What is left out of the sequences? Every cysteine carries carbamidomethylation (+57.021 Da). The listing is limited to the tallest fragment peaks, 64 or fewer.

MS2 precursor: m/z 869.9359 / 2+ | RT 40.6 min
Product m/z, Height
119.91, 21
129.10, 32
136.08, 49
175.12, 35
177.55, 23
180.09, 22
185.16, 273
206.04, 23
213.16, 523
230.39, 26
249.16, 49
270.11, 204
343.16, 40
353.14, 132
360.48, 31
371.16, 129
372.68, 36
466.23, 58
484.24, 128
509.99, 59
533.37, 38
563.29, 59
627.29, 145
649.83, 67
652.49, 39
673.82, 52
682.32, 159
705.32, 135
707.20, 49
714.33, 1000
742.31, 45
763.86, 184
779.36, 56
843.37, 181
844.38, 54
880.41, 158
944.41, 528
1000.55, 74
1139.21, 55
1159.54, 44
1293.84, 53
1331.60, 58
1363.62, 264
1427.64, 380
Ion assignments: y_1 +R (175.12); y_5 (627.29); y_6 +D (742.31); y_7 +T (843.37); y_8 +T (944.41); y_13 (1427.64); y_13^2 (714.33); y_14^2 +V (763.86); b_2 +LV (213.16); y_5-64 (563.29); y_7-64 (779.36); y_8-64 (880.41); y_13-64^2 (682.32); y_13-18^2 (705.32); a_2 (185.16); int(PGD) (270.11); int(PGDT) (371.16); int(PGDTI) (484.24)
Candidate sequences:
1. LVVPGDTITTDTGFM(ox)R	highly likely
PTMs: oxidation on M15
Elemental formula: C75H123N19O26S
Calculated mass: 1737.8607 Da
Explained intensity: 75%
Bond coverage: 7 of 15
Protein match: Exosome complex component RRP4 (EXOSC2, Q13868)
Residues: 26-41
Taxon: Homo sapiens
Measured neutral mass: 1737.857 Da
Order taken from the database: L1-V2, P4-I8, T12-M15

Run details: Sample from Homo sapiens. Frag. method: HCD.